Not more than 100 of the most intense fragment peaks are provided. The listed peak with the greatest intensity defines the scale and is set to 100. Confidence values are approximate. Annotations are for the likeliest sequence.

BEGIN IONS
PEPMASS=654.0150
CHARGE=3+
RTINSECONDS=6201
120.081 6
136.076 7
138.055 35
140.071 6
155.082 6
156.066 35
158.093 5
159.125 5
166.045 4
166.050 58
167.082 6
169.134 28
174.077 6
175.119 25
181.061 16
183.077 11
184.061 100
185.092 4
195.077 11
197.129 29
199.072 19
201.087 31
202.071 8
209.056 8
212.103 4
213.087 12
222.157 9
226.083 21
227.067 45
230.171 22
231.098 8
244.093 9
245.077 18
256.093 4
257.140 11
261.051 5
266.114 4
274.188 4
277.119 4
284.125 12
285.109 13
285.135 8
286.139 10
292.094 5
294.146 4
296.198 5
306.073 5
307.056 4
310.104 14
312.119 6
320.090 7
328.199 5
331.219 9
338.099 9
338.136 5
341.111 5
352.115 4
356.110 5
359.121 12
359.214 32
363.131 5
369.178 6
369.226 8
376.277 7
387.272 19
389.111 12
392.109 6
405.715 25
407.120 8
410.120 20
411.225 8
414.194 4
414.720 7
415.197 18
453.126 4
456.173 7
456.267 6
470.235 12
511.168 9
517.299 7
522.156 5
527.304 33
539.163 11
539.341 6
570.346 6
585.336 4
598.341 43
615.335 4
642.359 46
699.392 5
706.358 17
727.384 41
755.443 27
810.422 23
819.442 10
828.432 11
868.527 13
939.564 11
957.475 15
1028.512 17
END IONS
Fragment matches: y1 (175.119), y2 (274.188), y3 (387.272), y6 (706.358), y7 (819.442), b1 (359.214), b2 (456.267), b3 (527.304), b4 (598.341), b5 (727.384), b6 (828.432), b7 (957.475), b8 (1028.512), y1-NH3 (158.093), y5-CH4SO (585.336), y6-CH4SO (642.359), y7-CH4SO (755.443), y8-CH4SO (868.527), y9-CH4SO (939.564), b6-H2O (810.422), a1 (331.219), a4 (570.346), a5 (699.392), internal GM[Oxidation]D (320.090), internal PAAE (369.178), tag ion (230.171)
Top hit: [TMT6plex]-EPAAETEALLGM[Oxidation]DLVR
Certainty: near certain, 99%
Elemental formula: C81[13C]4H143N20[15N]O29S
Precursor mass error: +2.3 ppm
Explained intensity: 33%
Bonds covered: 13 of 15
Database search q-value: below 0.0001
Source protein: Secernin-1 (Scrn1, Q9CZC8)
Residues: 99-114
Taxon: Mus musculus
Measured neutral mass: 1959.023 Da
Stretches of unproven order: G11-D13

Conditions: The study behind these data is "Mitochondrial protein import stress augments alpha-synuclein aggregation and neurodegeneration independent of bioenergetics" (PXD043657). Sample species: Mus musculus. Sample details: material: spinal cord, Triton X-100 insoluble fraction; extract: 0.5% Triton X-100 insoluble fraction. Protein digestion was performed with trypsin. Data acquired on Orbitrap Fusion Lumos.